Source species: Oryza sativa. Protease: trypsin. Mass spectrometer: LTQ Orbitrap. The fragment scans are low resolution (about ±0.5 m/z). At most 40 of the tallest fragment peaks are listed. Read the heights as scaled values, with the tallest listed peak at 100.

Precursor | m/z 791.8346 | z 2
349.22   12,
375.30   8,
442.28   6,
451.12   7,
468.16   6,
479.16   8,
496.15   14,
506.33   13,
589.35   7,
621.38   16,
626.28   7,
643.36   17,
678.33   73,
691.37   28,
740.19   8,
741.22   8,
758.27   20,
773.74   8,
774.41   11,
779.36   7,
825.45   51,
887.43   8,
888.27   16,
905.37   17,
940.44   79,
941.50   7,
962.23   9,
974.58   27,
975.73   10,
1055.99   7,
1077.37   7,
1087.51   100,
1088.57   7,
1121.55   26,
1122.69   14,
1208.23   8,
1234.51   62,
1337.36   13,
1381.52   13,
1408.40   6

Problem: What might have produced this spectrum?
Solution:
- SNFFFDFGDMEAR (firm)

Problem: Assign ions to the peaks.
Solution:
ion	m/z
b3	349.22
y3	375.30
a4	468.16
b4-17	479.16
b4	496.15
y4	506.33
y5	621.38
b5-17	626.28
b5	643.36
y6	678.33
y11(2+)	691.37
b6-18	740.19
b6-17	741.22
b6	758.27
y7	825.45
b7-18	887.43
b7-17	888.27
b7	905.37
y8	940.44
y8 13C	941.50
b8	962.23
b9	1077.37
y9	1087.51
y9 13C	1088.57
y10	1234.51
b11	1337.36
y11	1381.52
b12	1408.40

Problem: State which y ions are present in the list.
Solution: y3, y4, y5, y6, y7, y8, y9, y10 and y11.

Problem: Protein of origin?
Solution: OSJNBb0012E24.4 protein (OSJNBb0012E24.4, Q7XSP0), residues 2113 to 2125.

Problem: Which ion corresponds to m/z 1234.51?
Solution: m/z 1234.51 is assigned as y10, that is, the last 10 residues (FFDFGDMEAR), charge 1+.